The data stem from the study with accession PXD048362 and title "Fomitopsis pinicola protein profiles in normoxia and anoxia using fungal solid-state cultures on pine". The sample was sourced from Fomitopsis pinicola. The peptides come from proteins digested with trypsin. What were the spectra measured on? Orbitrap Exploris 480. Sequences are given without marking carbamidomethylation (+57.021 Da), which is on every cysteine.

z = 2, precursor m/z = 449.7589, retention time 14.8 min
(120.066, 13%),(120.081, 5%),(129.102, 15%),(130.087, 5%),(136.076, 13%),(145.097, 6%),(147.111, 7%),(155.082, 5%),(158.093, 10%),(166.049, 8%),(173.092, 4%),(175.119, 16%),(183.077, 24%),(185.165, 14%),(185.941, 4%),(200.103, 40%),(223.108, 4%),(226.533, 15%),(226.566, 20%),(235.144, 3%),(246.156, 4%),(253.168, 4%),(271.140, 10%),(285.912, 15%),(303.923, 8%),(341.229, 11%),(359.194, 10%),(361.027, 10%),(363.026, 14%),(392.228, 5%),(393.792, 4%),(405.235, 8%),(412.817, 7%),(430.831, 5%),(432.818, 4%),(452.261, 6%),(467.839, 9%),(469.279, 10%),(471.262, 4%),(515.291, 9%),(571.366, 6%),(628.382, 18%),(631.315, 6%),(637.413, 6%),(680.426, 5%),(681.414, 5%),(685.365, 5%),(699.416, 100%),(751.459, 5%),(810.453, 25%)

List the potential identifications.
AQAIRPAAT
Estimated probability: 99%

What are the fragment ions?
y7 at 699.416 | b2 at 200.103 | y8-NH3 at 810.453 | b2-NH3 at 183.077 | y6 at 628.382 | y1 at 120.066 | int. AIR at 341.229 | b3 at 271.140 | y4 at 359.194 | y5 at 515.291 | y8-H2O++ at 405.235 | y7-H2O at 681.414 | y2-H2O at 173.092

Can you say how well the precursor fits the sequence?
Since the calculated m/z is 449.7589, the error works out to 0.0 ppm.

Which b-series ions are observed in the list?
b2 and b3.